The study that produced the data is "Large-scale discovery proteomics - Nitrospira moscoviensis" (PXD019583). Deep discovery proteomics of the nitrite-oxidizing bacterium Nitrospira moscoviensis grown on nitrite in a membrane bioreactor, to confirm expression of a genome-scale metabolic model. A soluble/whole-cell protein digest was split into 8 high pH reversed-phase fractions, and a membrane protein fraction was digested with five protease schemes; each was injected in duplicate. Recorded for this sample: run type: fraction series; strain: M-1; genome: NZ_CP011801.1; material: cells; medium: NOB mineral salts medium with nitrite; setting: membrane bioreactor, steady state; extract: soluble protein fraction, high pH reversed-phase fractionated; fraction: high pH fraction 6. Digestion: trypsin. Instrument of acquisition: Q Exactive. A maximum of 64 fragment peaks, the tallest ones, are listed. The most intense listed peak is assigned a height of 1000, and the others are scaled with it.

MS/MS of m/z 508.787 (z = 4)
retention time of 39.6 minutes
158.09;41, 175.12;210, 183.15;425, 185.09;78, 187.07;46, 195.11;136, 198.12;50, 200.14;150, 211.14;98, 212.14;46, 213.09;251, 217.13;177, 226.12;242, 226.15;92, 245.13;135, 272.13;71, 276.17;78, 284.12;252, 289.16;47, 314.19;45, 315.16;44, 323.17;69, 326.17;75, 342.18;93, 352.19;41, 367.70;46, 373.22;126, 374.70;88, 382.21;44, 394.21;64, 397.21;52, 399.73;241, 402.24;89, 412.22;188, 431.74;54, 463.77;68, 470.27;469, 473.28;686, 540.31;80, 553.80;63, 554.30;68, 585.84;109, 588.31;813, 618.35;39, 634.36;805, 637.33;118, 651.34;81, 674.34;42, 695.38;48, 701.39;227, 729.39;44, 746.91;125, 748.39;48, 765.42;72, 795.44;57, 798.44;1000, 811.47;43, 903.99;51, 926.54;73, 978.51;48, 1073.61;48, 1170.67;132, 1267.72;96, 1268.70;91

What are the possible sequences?
KPDAKPQPPFKPIDALNR
Reliability: almost certain, 99%

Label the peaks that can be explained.
158.09 = y1-NH3 | 175.12 = y1 | 183.15 = int PI-CO | 185.09 = int PD-CO | 187.07 = int DA | 195.11 = int PP | 198.12 = int PQ-CO | 200.14 = int AK | 211.14 = int PI | 213.09 = int PD | 217.13 = int PF-CO | 226.12 = int PQ | 226.15 = b2 | 245.13 = int PF | 272.13 = y2-NH3 | 276.17 = int FK | 284.12 = int PDA | 289.16 = y2 | 315.16 = int DAK | 323.17 = b3-H2O | 326.17 = int PID | 342.18 = int PPF | 373.22 = int PFK | 374.70 = b7-NH3 2+ | 394.21 = b4-H2O | 397.21 = int PIDA | 399.73 = y7 2+ | 402.24 = y3 | 412.22 = b4 | 431.74 = b8 2+ | 463.77 = y8 2+ | 470.27 = int PPFK | 473.28 = y4 | 540.31 = b5 | 553.80 = b10 2+ | 554.30 = b10 2+ isotope | 585.84 = y10 2+ | 588.31 = y5 | 634.36 = y11 2+ | 637.33 = int PDAKPQ | 695.38 = int PQPPFK | 701.39 = y6 | 746.91 = y13 2+ | 748.39 = b7-NH3 | 765.42 = b7 | 798.44 = y7 | 903.99 = y16 2+ | 926.54 = y8 | 1073.61 = y9 | 1170.67 = y10 | 1267.72 = y11

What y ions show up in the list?
y1, y2, y3, y4, y5, y6, y7, y8, y9, y10, y11, y13 and y16.

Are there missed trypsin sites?
None present.

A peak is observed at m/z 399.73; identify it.
m/z 399.73 represents y7 2+, namely the last 7 residues (PIDALNR), charge 2+.